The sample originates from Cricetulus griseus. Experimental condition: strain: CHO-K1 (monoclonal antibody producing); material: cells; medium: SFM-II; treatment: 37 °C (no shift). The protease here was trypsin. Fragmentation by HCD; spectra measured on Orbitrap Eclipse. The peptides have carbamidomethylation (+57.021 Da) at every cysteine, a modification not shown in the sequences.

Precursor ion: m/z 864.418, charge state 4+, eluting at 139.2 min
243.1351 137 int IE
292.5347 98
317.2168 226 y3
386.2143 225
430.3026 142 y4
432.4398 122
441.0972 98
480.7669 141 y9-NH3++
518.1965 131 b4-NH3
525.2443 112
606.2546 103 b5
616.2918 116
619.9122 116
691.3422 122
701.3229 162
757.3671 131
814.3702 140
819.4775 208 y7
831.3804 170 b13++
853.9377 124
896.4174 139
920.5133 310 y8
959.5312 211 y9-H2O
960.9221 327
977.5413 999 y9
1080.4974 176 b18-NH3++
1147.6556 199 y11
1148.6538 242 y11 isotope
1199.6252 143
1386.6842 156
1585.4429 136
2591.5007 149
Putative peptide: YDQQAEEDLRNWIEEVTGMGIGTNFQLGLK
Reliability: 90%
PTMs: none
Elemental formula: C151H232N40O51S
Theoretical neutral mass: 3453.6511 Da
Share of listed intensity explained: 56%
Bond coverage: 8 of 29
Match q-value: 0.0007
From protein: Calponin (Cnn3, A0A3L7IED2)
Residues: 24-53
Organism: Cricetulus griseus
Precursor neutral mass: 3453.643 Da
Residues the ladder does not order: Y1-A5, E6-I13, E14-M19, G20-I21, N24-Q26, G28-K30